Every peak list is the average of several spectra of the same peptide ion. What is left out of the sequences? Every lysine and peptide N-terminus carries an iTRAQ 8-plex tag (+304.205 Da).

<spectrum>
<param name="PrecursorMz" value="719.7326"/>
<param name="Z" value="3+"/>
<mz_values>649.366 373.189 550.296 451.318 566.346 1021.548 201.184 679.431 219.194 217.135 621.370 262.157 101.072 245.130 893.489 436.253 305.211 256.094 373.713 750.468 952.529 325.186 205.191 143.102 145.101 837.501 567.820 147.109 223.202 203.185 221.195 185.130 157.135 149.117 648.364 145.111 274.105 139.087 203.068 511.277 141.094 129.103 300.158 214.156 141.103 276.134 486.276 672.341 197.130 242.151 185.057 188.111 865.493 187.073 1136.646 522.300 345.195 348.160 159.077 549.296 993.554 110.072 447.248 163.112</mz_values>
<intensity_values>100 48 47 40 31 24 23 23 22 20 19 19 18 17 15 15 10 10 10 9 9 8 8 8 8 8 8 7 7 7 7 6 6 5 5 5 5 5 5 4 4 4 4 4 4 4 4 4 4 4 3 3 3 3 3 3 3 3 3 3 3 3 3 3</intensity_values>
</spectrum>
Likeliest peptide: MNVPFQLADSALDK
Conf.: 0.99
Other possibilities: none close
Theoretical neutral mass: 2156.1761 Da; Intensity explained: 73%; From protein: Phosphoserine aminotransferase (serC, P23721); Position in protein: 298-311; Protein's organism: Escherichia coli; Residues the ladder does not order: P4-F5, L7-A8
Marked peaks:
immonium Q: 101.072
int. LA-28: 157.135
int. SA: 159.077
int. DS-18: 185.057
int. LA: 185.130
int. AD: 187.073
int. VP: 197.130
int. DS: 203.068
int. QL-28: 214.156
int. PF-28: 217.135
int. QL: 242.151
int. PF: 245.130
int. ADS-18: 256.094
int. ADS: 274.105
int. FQ: 276.134
int. LAD: 300.158
whole tag: 305.211
int. PFQ: 373.189
b1: 436.253
y1: 451.318
int. PFQL: 486.276
a2: 522.300
b2: 550.296
y2: 566.346
a3: 621.370
b3: 649.366
int. PFQLAD: 672.341
y3: 679.431
y4: 750.468
y5: 837.501
a5: 865.493
b5: 893.489
y6: 952.529
a6: 993.554
b6: 1021.548
y8: 1136.646

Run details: Sample source (organism): Escherichia coli. Fragmentation type: HCD.